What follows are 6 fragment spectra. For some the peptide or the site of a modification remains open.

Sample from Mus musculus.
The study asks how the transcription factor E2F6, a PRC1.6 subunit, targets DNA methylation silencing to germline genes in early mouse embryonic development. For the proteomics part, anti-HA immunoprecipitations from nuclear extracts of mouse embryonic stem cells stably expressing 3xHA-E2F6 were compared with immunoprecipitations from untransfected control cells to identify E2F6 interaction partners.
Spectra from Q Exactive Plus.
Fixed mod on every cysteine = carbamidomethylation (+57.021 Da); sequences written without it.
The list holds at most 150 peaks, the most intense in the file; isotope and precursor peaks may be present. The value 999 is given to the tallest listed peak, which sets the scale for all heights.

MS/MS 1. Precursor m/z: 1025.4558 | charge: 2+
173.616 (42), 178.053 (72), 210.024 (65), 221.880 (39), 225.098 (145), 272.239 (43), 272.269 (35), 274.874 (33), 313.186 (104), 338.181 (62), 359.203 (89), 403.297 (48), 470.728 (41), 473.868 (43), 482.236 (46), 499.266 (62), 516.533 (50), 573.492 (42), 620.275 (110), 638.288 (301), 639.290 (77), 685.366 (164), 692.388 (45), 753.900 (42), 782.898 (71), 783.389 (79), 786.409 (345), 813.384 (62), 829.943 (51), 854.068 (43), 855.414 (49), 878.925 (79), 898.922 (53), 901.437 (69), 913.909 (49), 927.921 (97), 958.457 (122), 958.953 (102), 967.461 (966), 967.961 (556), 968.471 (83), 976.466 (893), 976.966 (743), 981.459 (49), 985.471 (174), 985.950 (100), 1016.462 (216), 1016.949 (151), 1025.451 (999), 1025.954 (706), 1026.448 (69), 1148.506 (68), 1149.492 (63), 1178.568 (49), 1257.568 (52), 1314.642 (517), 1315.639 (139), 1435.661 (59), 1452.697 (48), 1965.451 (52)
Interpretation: HSLSGSS(+79.97)PGMKDTPQTPSR (85%); else HSLSGS(+79.97)SPGMKDTPQTPSR (10%)
Modifications: phosphorylation on S7 | Elemental formula: C80H133N26O33PS | Mass error: -0.8 ppm | Species: Mus musculus | Neutral mass: 2048.897 Da | Order not shown by the fragments: H1-S2, S4-G5, S6-S7, P8-K11, P14-T16, P17-R19
Annotated peaks under the best match:
359.20  y3
685.37  y6
786.41  y7
901.44  y8
1314.64  y12
225.10  b2
338.18  b3
482.24  b5
638.29  b7-H3PO4
976.47  p-H3PO4 2+
1016.46  p-H2O 2+
1016.95  p-NH3 2+
1025.45  p 2+
639.29  b7-H3PO4 isotope
976.97  p-H3PO4 2+ isotope
1025.95  p 2+ isotope
1026.45  p 2+ 2nd isotope
1315.64  y12 isotope

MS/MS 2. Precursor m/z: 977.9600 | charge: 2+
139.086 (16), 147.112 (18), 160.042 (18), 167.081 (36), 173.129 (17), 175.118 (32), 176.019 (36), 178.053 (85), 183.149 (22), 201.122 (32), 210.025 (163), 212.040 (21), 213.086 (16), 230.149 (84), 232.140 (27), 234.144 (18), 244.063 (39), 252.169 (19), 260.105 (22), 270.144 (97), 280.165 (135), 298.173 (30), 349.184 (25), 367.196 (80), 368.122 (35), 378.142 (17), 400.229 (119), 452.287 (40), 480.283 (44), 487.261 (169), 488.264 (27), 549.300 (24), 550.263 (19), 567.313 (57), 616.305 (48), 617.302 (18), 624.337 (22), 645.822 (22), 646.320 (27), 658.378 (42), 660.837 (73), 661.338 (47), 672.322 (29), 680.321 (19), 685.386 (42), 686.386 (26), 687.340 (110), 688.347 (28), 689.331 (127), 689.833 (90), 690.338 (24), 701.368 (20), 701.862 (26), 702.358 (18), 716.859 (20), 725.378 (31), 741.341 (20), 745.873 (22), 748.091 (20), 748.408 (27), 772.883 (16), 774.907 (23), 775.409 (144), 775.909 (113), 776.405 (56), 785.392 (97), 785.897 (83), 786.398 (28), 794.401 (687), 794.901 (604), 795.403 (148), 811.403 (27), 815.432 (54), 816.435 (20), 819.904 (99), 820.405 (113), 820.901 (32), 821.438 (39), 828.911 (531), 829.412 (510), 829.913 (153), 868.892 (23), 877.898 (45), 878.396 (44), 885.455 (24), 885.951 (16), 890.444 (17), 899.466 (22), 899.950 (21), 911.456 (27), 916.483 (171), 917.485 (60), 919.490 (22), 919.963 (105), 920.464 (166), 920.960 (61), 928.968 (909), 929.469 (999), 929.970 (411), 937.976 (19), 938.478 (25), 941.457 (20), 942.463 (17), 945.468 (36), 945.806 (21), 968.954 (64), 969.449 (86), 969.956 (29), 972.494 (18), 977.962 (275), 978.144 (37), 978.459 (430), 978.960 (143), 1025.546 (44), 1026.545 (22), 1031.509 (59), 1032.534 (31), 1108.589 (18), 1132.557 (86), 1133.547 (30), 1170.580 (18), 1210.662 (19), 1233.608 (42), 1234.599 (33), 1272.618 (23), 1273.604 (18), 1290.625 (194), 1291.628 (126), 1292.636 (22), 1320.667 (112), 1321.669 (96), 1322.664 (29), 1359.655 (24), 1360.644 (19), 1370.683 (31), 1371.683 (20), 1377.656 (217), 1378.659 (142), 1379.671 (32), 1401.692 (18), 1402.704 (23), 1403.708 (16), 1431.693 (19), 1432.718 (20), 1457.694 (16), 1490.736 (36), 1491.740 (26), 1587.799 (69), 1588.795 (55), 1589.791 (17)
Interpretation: SLS(+79.97)PLSGTTDTKAESPAGR (99%)
Modifications: phosphorylation on S3 | Elemental formula: C77H132N23O34P | Mass error: +0.5 ppm | Species: Mus musculus | Neutral mass: 1953.905 Da | Order not shown by the fragments: S1-L2, P16-A17
Annotated peaks:
175.12  y1
232.14  y2
400.23  y4
487.26  y5
616.31  y6
687.34  y7
815.43  y8
916.48  y9
1031.51  y10
1132.56  y11
1233.61  y12
1290.63  y13
645.82  y13 2+
1377.66  y14
689.33  y14 2+
1490.74  y15
745.87  y15 2+
1587.80  y16
794.40  y16 2+
877.90  y17 2+
201.12  b2
368.12  b3
1272.62  y13-H2O
1273.60  y13-NH3
1359.66  y14-H2O
680.32  y14-H2O 2+
785.39  y16-H2O 2+
828.91  y17-H3PO4 2+
868.89  y17-H2O 2+
885.46  y18-H3PO4 2+
270.14  b3-H3PO4
367.20  b4-H3PO4
480.28  b5-H3PO4
567.31  b6-H3PO4
624.34  b7-H3PO4
725.38  b8-H3PO4
941.46  b10-H3PO4
1370.68  b14-H3PO4
173.13  a2
928.97  p-H3PO4 2+
968.95  p-H2O 2+
969.45  p-NH3 2+
977.96  p 2+
230.15  int TK
280.17  int PLS-H2O
298.17  int PLS
378.14  int LS(+79.97)P
488.26  y5 isotope
617.30  y6 isotope
646.32  y13 2+ isotope
688.35  y7 isotope
689.83  y14 2+ isotope
690.34  y14 2+ 2nd isotope
785.90  y16-H2O 2+ isotope
786.40  y16-H2O 2+ 2nd isotope
794.90  y16 2+ isotope
795.40  y16 2+ 2nd isotope
816.44  y8 isotope
829.41  y17-H3PO4 2+ isotope
829.91  y17-H3PO4 2+ 2nd isotope
878.40  y17 2+ isotope
885.95  y18-H3PO4 2+ isotope
917.49  y9 isotope
929.47  p-H3PO4 2+ isotope
929.97  p-H3PO4 2+ 2nd isotope
942.46  b10-H3PO4 isotope
969.96  p-NH3 2+ isotope
978.46  p 2+ isotope
978.96  p 2+ 2nd isotope
1133.55  y11 isotope
1234.60  y12 isotope
1291.63  y13 isotope
1292.64  y13 2nd isotope
1360.64  y14-H2O isotope
1371.68  b14-H3PO4 isotope
1378.66  y14 isotope
1379.67  y14 2nd isotope
1491.74  y15 isotope
1588.80  y16 isotope
1589.79  y16 2nd isotope

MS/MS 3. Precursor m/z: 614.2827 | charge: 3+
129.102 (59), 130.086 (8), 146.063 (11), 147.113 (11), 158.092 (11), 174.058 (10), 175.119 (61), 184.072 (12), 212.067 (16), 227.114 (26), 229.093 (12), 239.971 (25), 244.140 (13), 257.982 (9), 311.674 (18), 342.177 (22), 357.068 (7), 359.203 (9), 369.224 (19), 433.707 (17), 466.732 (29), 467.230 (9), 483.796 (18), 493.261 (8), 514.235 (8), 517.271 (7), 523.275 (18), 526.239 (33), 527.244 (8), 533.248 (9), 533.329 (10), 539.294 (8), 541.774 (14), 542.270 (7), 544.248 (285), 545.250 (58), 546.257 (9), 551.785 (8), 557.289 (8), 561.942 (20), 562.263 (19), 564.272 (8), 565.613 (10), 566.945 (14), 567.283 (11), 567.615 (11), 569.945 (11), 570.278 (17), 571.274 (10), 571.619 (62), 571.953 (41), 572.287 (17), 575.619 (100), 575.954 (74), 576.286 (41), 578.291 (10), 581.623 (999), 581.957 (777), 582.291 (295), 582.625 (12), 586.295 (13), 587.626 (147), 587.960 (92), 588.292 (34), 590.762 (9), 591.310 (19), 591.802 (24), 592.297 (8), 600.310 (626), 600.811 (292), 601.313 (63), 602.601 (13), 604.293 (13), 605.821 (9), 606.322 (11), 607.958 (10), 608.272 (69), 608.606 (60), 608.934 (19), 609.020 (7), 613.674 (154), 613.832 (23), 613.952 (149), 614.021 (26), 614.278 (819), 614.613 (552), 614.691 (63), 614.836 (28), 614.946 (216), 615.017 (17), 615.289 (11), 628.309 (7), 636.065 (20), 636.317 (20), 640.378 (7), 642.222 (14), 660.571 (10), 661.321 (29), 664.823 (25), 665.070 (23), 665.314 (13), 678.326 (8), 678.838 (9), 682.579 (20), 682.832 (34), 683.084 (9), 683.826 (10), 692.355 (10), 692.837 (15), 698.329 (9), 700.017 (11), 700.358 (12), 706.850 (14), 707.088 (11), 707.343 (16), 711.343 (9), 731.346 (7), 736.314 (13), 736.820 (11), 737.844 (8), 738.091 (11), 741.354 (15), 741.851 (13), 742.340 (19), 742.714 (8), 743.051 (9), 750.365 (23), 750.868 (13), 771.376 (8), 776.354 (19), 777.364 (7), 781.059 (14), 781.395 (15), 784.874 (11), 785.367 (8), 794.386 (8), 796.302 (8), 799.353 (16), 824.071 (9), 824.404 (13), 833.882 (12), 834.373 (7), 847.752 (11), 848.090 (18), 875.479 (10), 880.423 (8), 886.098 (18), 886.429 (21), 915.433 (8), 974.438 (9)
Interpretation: SRSGSS(+79.97)PGLRDGSGTPSR (90%); else SRSGS(+79.97)SPGLRDGSGTPSR (5%)
Modifications: phosphorylation on S6 | Elemental formula: C68H118N27O31P | Mass error: +2.1 ppm | Species: Mus musculus | Neutral mass: 1839.826 Da | Order not shown by the fragments: S1-R2, S3-S6, G12-S13, G14-T15, P16-S17
Annotated peaks under the best match:
175.12  y1
359.20  y3
517.27  y5
661.32  y7
776.35  y8
466.73  y9 2+
523.28  y10 2+
551.79  y11 2+
600.31  y12 2+
799.35  y16 2+
244.14  b2
642.22  b6
796.30  b8
533.25  b10 2+
590.76  b11 2+
158.09  y1-NH3
342.18  y3-NH3
586.30  y6-H2O
915.43  y9-NH3
591.31  y12-H2O 2+
591.80  y12-NH3 2+
678.33  y14-H3PO4 2+
706.85  y15-H3PO4 2+
750.37  y16-H3PO4 2+
227.11  b2-NH3
544.25  b6-H3PO4
698.33  b8-H3PO4
541.77  b11-H3PO4 2+
570.28  b12-H3PO4 2+
692.84  b15-H3PO4 2+
741.35  b16-H3PO4 2+
784.87  b17-H3PO4 2+
581.62  p-H3PO4 3+
608.27  p-H2O 3+
614.28  p 3+
539.29  int PGLRD
467.23  y9 2+ isotope
542.27  b11-H3PO4 2+ isotope
545.25  b6-H3PO4 isotope
546.26  b6-H3PO4 2nd isotope
581.96  p-H3PO4 3+ isotope
582.29  p-H3PO4 3+ 2nd isotope
582.63  p-H3PO4 3+ 3rd isotope
592.30  y12-NH3 2+ isotope
600.81  y12 2+ isotope
601.31  y12 2+ 2nd isotope
608.61  p-H2O 3+ isotope
608.93  p-H2O 3+ 2nd isotope
614.61  p 3+ isotope
614.95  p 3+ 2nd isotope
615.29  p 3+ 3rd isotope
678.84  y14-H3PO4 2+ isotope
707.34  y15-H3PO4 2+ isotope
741.85  b16-H3PO4 2+ isotope
750.87  y16-H3PO4 2+ isotope
777.36  y8 isotope
785.37  b17-H3PO4 2+ isotope

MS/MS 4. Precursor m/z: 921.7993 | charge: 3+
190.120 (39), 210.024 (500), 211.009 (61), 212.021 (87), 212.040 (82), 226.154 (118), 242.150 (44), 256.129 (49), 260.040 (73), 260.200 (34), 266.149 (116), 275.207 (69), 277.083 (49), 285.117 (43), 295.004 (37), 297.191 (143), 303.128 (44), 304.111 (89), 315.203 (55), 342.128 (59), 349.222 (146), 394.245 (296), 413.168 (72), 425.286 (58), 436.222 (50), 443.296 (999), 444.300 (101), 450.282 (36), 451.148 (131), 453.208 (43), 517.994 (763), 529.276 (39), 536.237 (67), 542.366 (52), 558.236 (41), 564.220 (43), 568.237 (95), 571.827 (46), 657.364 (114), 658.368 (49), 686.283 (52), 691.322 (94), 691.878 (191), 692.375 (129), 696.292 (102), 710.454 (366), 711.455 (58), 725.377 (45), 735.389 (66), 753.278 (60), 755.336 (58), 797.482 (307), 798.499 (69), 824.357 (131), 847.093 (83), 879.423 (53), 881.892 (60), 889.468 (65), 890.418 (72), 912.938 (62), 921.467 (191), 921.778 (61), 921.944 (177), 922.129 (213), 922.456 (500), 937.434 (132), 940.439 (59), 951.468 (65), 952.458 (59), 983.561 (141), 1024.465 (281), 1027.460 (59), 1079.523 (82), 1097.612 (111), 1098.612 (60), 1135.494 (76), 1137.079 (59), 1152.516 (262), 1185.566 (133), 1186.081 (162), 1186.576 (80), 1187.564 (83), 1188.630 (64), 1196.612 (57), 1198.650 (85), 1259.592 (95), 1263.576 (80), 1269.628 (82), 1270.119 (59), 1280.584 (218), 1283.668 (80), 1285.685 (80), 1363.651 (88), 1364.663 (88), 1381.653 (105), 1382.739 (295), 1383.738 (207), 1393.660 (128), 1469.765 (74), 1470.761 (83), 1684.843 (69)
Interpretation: KPPAPPS(+79.97)PVQSQSPSTNWSPAVPAKK (99%)
Modifications: phosphorylation on S7 | Elemental formula: C121H192N33O39P | Mass error: -1.2 ppm | Species: Mus musculus | Neutral mass: 2762.376 Da | Order not shown by the fragments: K1-P2, P3-A4, P5-S7, P8-V9, S11-Q12, P20-A21, P23-A24
Annotated peaks:
275.21  y2
443.30  y4
542.37  y5
710.45  y7
797.48  y8
983.56  y9
1097.61  y10
1198.65  y11
1285.69  y12
1382.74  y13
691.88  y13 2+
1469.77  y14
735.39  y14 2+
1684.84  y16
1185.57  y22 2+
1269.63  y24 2+
226.15  b2
394.25  b4
755.34  b7
951.47  b9
1079.52  b10
1381.65  b13
691.32  b13 2+
1027.46  b19 2+
425.29  y4-H2O
657.36  b7-H3PO4
1283.67  b13-H3PO4
1363.65  b13-H2O
881.89  b17-H2O 2+
1152.52  b22-NH3 2+
256.13  int SPA
266.15  int PPA
285.12  int SQS-H2O
297.19  int PAK
303.13  int SQS
558.24  int PPS(+79.97)PV
686.28  int PPS(+79.97)PVQ
444.30  y4 isotope
658.37  b7-H3PO4 isotope
692.38  y13 2+ isotope
711.46  y7 isotope
798.50  y8 isotope
952.46  b9 isotope
1098.61  y10 isotope
1186.08  y22 2+ isotope
1186.58  y22 2+ 2nd isotope
1270.12  y24 2+ isotope
1364.66  b13-H2O isotope
1383.74  y13 isotope
1470.76  y14 isotope

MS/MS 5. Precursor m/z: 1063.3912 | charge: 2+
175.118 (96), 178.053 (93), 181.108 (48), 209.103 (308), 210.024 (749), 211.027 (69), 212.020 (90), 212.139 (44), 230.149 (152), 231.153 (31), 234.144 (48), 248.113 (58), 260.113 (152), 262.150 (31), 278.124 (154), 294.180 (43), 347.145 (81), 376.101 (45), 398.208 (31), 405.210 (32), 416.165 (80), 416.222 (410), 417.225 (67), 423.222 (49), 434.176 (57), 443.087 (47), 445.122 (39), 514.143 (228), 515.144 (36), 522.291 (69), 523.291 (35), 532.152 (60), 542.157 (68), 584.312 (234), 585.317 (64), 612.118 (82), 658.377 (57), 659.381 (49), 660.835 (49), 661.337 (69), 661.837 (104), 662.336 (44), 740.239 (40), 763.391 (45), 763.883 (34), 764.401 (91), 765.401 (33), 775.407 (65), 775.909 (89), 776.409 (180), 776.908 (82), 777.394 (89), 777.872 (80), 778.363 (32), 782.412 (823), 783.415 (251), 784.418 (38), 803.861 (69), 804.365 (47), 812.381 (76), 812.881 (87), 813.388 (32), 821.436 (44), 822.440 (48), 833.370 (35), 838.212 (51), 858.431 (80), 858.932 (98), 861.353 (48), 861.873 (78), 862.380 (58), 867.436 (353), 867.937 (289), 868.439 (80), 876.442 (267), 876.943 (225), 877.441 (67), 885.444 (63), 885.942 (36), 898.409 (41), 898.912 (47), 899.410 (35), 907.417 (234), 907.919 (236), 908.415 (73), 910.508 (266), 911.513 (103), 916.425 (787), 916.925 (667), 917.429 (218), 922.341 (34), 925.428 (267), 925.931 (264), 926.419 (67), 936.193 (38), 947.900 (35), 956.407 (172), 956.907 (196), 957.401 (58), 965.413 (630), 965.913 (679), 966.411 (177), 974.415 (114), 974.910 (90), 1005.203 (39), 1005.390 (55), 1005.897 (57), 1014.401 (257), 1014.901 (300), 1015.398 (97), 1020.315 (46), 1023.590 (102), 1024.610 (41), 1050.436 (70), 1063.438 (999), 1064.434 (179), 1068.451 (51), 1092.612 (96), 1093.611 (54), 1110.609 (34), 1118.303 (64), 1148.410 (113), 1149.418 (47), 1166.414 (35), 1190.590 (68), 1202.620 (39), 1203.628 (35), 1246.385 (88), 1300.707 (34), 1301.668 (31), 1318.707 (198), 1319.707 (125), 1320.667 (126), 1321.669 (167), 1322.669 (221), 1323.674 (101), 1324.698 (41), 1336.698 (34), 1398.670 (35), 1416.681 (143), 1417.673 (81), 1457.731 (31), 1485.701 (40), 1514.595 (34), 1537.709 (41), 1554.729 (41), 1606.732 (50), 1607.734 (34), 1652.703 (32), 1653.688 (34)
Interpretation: HAS(+79.97)S(+79.97)S(+79.97)PES(+79.97)LKPTPAPGSR (99%)
Modifications: phosphorylation on S3, phosphorylation on S4, phosphorylation on S5 and phosphorylation on S8 | Elemental formula: C76H128N24O39P4 | Mass error: -2.0 ppm | Species: Mus musculus | Neutral mass: 2124.768 Da | Order not shown by the fragments: H1-A2, P6-E7, P11-T12, P13-A14, P15-G16
Annotated peaks:
175.12  y1
262.15  y2
416.22  y4
584.31  y6
782.41  y8
910.51  y9
1023.59  y10
1190.59  y11
1416.68  y13
209.10  b2
376.10  b3
936.19  b7
398.21  y4-H2O
764.40  y8-H2O
1092.61  y11-H3PO4
1318.71  y13-H3PO4
1398.67  y13-H2O
1485.70  y14-H3PO4
1652.70  y15-H3PO4
278.12  b3-H3PO4
445.12  b4-H3PO4
612.12  b5-H3PO4
838.21  b7-H3PO4
1005.20  b8-H3PO4
1118.30  b9-H3PO4
1246.39  b10-H3PO4
181.11  a2
1014.40  p-H3PO4 2+
417.23  y4 isotope
585.32  y6 isotope
765.40  y8-H2O isotope
783.42  y8 isotope
784.42  y8 2nd isotope
911.51  y9 isotope
1014.90  p-H3PO4 2+ isotope
1015.40  p-H3PO4 2+ 2nd isotope
1024.61  y10 isotope
1093.61  y11-H3PO4 isotope
1319.71  y13-H3PO4 isotope
1417.67  y13 isotope
1653.69  y15-H3PO4 isotope

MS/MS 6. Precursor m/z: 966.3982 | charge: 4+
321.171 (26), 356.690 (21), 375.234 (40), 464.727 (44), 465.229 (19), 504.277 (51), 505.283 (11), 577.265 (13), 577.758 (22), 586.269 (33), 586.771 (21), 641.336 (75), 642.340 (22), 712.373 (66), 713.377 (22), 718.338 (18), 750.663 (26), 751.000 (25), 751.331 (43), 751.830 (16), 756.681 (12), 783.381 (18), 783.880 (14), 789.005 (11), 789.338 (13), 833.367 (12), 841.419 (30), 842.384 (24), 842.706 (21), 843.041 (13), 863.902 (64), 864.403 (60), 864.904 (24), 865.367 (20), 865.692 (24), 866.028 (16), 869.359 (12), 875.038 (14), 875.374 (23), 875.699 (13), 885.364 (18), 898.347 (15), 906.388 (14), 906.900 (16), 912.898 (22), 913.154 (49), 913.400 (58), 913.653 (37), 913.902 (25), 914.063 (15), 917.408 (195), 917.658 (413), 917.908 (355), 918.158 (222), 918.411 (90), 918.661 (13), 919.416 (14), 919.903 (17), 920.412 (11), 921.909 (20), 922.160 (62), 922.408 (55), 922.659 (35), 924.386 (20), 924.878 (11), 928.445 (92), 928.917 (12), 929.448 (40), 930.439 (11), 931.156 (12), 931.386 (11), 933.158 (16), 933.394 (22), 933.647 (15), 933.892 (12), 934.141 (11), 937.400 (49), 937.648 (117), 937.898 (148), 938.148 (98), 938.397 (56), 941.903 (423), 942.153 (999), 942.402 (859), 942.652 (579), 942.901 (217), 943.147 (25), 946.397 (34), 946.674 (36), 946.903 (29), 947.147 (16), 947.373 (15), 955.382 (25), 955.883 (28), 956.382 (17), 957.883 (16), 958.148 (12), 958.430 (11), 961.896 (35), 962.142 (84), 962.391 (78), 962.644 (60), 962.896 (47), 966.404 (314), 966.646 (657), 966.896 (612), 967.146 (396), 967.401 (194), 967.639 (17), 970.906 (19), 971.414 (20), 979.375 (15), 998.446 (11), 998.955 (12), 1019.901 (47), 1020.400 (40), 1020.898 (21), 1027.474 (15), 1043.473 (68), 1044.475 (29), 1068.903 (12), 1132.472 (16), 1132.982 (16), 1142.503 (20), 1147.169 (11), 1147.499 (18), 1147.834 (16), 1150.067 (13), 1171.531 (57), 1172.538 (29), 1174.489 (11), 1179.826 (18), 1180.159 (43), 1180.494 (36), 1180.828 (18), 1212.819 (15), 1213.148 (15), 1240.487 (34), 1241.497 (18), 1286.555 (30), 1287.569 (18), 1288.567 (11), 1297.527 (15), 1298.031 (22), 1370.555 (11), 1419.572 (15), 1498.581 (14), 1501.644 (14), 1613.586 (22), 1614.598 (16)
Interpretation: VQS(+79.97)QEETRSDEEDRAS(+79.97)EPKSQDQDSEAHELSR (65%); else VQSQEETRS(+79.97)DEEDRAS(+79.97)EPKSQDQDSEAHELSR (25%); else VQSQEET(+79.97)RSDEEDRAS(+79.97)EPKSQDQDSEAHELSR (10%)
Species: Mus musculus | Neutral mass: 3861.564 Da
Annotated peaks under the best match:
375.23  y3
504.28  y4
641.34  y5
321.17  y5 2+
712.37  y6
356.69  y6 2+
841.42  y7
928.45  y8
464.73  y8 2+
1043.47  y9
1171.53  y10
586.27  y10 2+
1286.56  y11
1501.64  y13
751.33  y13 2+
863.90  y15 2+
750.66  y19 3+
789.01  y20 3+
875.04  y22 3+
942.40  y24 3+
1240.49  b10
1498.58  b12
1613.59  b13
885.36  b14 2+
1068.90  b17 2+
577.27  y10-H2O 2+
577.76  y10-NH3 2+
919.90  y16-NH3 2+
998.45  y18-H3PO4 2+
1027.47  b9-H3PO4
1142.50  b10-H3PO4
955.38  b16-H3PO4 2+
1019.90  b17-H3PO4 2+
1132.47  b19-H3PO4 2+
1297.53  b22-H3PO4 2+
941.90  p-H3PO4 4+
961.90  p-H2O 4+
962.14  p-NH3 4+
966.40  p 4+
465.23  y8 2+ isotope
505.28  y4 isotope
586.77  y10 2+ isotope
642.34  y5 isotope
713.38  y6 isotope
751.00  y19 3+ isotope
751.83  y13 2+ isotope
789.34  y20 3+ isotope
864.40  y15 2+ isotope
864.90  y15 2+ 2nd isotope
875.37  y22 3+ isotope
875.70  y22 3+ 2nd isotope
920.41  y16-NH3 2+ isotope
929.45  y8 isotope
930.44  y8 2nd isotope
942.15  p-H3PO4 4+ isotope
955.88  b16-H3PO4 2+ isotope
956.38  b16-H3PO4 2+ 2nd isotope
962.39  p-NH3 4+ isotope
962.64  p-NH3 4+ 2nd isotope
962.90  p-NH3 4+ 3rd isotope
966.65  p 4+ isotope
966.90  p 4+ 2nd isotope
967.15  p 4+ 3rd isotope
998.96  y18-H3PO4 2+ isotope
1020.40  b17-H3PO4 2+ isotope
1020.90  b17-H3PO4 2+ 2nd isotope
1044.48  y9 isotope
1132.98  b19-H3PO4 2+ isotope
1172.54  y10 isotope
1241.50  b10 isotope
1287.57  y11 isotope
1288.57  y11 2nd isotope
1298.03  b22-H3PO4 2+ isotope
1614.60  b13 isotope